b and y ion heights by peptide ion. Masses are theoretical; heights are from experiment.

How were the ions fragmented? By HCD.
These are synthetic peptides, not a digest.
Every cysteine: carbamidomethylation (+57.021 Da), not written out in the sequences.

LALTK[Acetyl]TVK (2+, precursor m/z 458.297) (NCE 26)
• 147.1128 4 [y1]
• 185.1284 53 [b2]
• 246.1812 2 [y2]
• 298.2125 4 [b3]
• 347.2289 6 [y3]
• 366.2367 25 [y6++]
• 399.2602 1 [b4]
• 401.7553 1 [y7++]
• 517.3344 13 [y4]
• 618.3821 46 [y5]
• 731.4662 100 [y6]
• 802.5033 47 [y7]

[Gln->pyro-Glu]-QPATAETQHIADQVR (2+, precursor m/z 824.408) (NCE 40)
• 175.1190 61 [y1]
• 209.0921 38 [b2]
• 274.1874 9 [y2]
• 381.1768 50 [b4]
• 402.2459 100 [y3]
• 419.7301 9 [y7++]
• 452.2140 20 [b5]
• 517.2729 26 [y4]
• 534.2833 7 [y9++]
• 581.2566 7 [b6]
• 588.3100 84 [y5]
• 701.3940 68 [y6]
• 838.4530 75 [y7]
• 947.4218 7 [b9]
• 966.5115 25 [y8]
• 1067.5592 47 [y9]
• 1196.6018 31 [y10]
• 1267.6389 25 [y11]

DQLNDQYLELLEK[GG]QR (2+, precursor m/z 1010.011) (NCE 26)
• 175.1190 20 [y1]
• 244.0928 64 [b2]
• 303.1775 34 [y2]
• 357.1768 24 [b3]
• 471.2198 19 [b4]
• 545.3154 38 [y3]
• 586.2467 20 [b5]
• 674.3580 77 [y4]
• 714.3053 19 [b6]
• 774.9045 6 [y11++]
• 787.4421 68 [y5]
• 831.9259 21 [y12++]
• 877.3687 31 [b7]
• 888.4680 45 [y13++]
• 900.5261 68 [y6]
• 952.4973 8 [y14++]
• 990.4527 19 [b8]
• 1029.5687 100 [y7]
• 1119.4952 20 [b9]
• 1142.6528 98 [y8]
• 1232.5793 14 [b10]
• 1305.7162 67 [y9]
• 1345.6635 11 [b11]
• 1433.7747 27 [y10]
• 1548.8016 23 [y11]
• 1662.8446 23 [y12]
• 1775.9286 7 [y13]

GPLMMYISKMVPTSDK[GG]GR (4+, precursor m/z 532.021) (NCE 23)
• 155.0815 47 [b2]
• 175.1190 6 [y1]
• 232.1404 15 [y2]
• 237.6428 5 [y3++]
• 268.1656 32 [b3]
• 295.1562 5 [y4++]
• 338.6723 29 [y5++]
• 399.2061 10 [b4]
• 437.7225 75 [y7++]
• 474.2783 13 [y3]
• 487.2567 5 [y8++]
• 576.2920 41 [y14+++]
• 589.3052 31 [y4]
• 619.9722 100 [y15+++]
• 626.3185 24 [b11++]
• 657.6669 78 [y16+++]
• 660.3405 20 [y11++]
• 676.3373 40 [y5]
• 693.3099 9 [b6]
• 716.8824 25 [y12++]
• 777.3849 12 [y6]
• 798.4141 38 [y13++]
• 863.9344 32 [y14++]
• 874.4377 32 [y7]
• 1152.5614 6 [b10]
• 1251.6298 5 [b11]

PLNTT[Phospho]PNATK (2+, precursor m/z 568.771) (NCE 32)
• 147.1128 15 [y1]
• 211.1441 53 [b2]
• 248.1605 18 [y2]
• 319.1976 11 [y3]
• 325.1870 30 [b3]
• 426.2347 5 [b4]
• 433.2405 3 [y4]
• 463.7026 1 [y8++]
• 530.2933 100 [y5]
• 711.3073 4 [y6]
• 812.3550 15 [y7]
• 818.3444 4 [b7]
• 889.3815 2 [b8]
• 926.3979 46 [y8]
• 1039.4819 23 [y9]

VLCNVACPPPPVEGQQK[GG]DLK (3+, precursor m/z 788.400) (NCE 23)
• 147.1128 1 [y1]
• 213.1598 4 [b2]
• 260.1969 2 [y2]
• 373.1904 5 [b3]
• 487.2333 6 [b4]
• 530.2751 1 [y8++]
• 586.3018 12 [b5]
• 628.3357 2 [y10++]
• 657.3389 6 [b6]
• 676.8621 6 [y11++]
• 725.3884 10 [y12++]
• 773.9149 100 [y13++]
• 817.3695 11 [b7]
• 853.9302 17 [y14++]
• 889.4487 21 [y15++]
• 914.4222 2 [b8]
• 930.5003 4 [y7]
• 938.9829 4 [y16++]
• 996.0044 9 [y17++]
• 1011.4750 1 [b9]
• 1059.5430 4 [y8]
• 1076.0197 9 [y18++]
• 1158.6113 2 [y9]
• 1255.6641 5 [y10]
• 1352.7168 5 [y11]
• 1449.7697 3 [y12]
• 1546.8224 2 [y13]

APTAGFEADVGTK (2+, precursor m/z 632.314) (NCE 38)
• 147.1128 23 [y1]
• 169.0972 63 [b2]
• 248.1605 21 [y2]
• 270.1448 46 [b3]
• 305.1819 68 [y3]
• 341.1819 9 [b4]
• 398.2034 4 [b5]
• 404.2504 100 [y4]
• 519.2773 30 [y5]
• 590.3144 39 [y6]
• 596.7958 7 [y12++]
• 719.3570 32 [y7]
• 745.3515 2 [b8]
• 860.3785 4 [b9]
• 866.4254 23 [y8]
• 923.4469 64 [y9]
• 994.4840 51 [y10]
• 1095.5317 44 [y11]
• 1192.5845 2 [y12]

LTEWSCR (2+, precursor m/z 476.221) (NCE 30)
• 175.1190 33 [y1]
• 215.1390 24 [b2]
• 304.6341 4 [y4++]
• 335.1496 10 [y2]
• 422.1816 36 [y3]
• 608.2609 70 [y4]
• 737.3035 100 [y5]
• 838.3512 65 [y6]

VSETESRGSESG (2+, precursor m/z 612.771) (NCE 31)
• 163.0713 38 [y2]
• 187.1077 50 [b2]
• 292.1139 5 [y3]
• 316.1503 9 [b3]
• 417.1980 5 [b4]
• 436.1674 4 [y5]
• 455.1991 7 [y9++]
• 519.7203 7 [y10++]
• 531.7385 8 [b10++]
• 563.2364 7 [y11++]
• 592.2686 8 [y6]
• 679.3005 45 [y7]
• 789.3737 5 [b7]
• 808.3431 46 [y8]
• 909.3908 100 [y9]
• 933.4272 11 [b9]
• 1038.4335 72 [y10]
• 1062.4698 26 [b10]
• 1125.4655 81 [y11]

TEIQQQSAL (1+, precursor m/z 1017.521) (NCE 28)
• 203.1390 3 [y2]
• 231.0975 72 [b2]
• 290.1711 3 [y3]
• 344.1816 44 [b3]
• 418.2296 23 [y4]
• 472.2402 85 [b4]
• 546.2882 49 [y5]
• 600.2988 100 [b5]
• 674.3468 30 [y6]
• 728.3574 78 [b6]
• 787.4308 16 [y7]
• 815.3893 42 [b7]
• 886.4265 35 [b8]

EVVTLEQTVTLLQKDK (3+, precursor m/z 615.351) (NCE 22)
• 229.1183 10 [b2]
• 328.1867 2 [b3]
• 523.3162 1 [y9++]
• 587.3455 7 [y10++]
• 651.8668 42 [y11++]
• 708.4089 44 [y12++]
• 758.9327 100 [y13++]
• 808.4669 55 [y14++]
• 845.5091 2 [y7]

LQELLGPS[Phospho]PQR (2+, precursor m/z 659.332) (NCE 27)
• 175.1190 6 [y1]
• 242.1499 56 [b2]
• 361.1551 1 [y6++]
• 371.1925 56 [b3]
• 400.2303 19 [y3]
• 417.6971 3 [y7++]
• 474.2391 1 [y8++]
• 484.2766 37 [b4]
• 538.7604 2 [y9++]
• 567.2286 5 [y4]
• 597.3607 14 [b5]
• 602.7897 3 [y10++]
• 654.3821 5 [b6]
• 664.2814 20 [y5]
• 721.3029 100 [y6]
• 834.3870 50 [y7]
• 947.4710 25 [y8]
• 1076.5135 34 [y9]

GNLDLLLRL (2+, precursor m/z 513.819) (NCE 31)
• 132.1019 2 [y1]
• 172.0717 59 [b2]
• 285.1557 12 [b3]
• 288.2030 22 [y2]
• 314.2312 3 [y5++]
• 400.1827 13 [b4]
• 401.2871 41 [y3]
• 513.2667 14 [b5]
• 514.3712 66 [y4]
• 627.4552 66 [y5]
• 742.4822 100 [y6]
• 855.5662 36 [y7]

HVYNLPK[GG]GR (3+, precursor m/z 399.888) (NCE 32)
• 175.1190 6 [y1]
• 232.1404 13 [y2]
• 237.1346 36 [b2]
• 257.6241 2 [b4++]
• 286.1692 27 [y4++]
• 400.1979 17 [b3]
• 474.2783 22 [y3]
• 514.2408 48 [b4]
• 571.3311 100 [y4]
• 627.3250 6 [b5]
• 684.4152 1 [y5]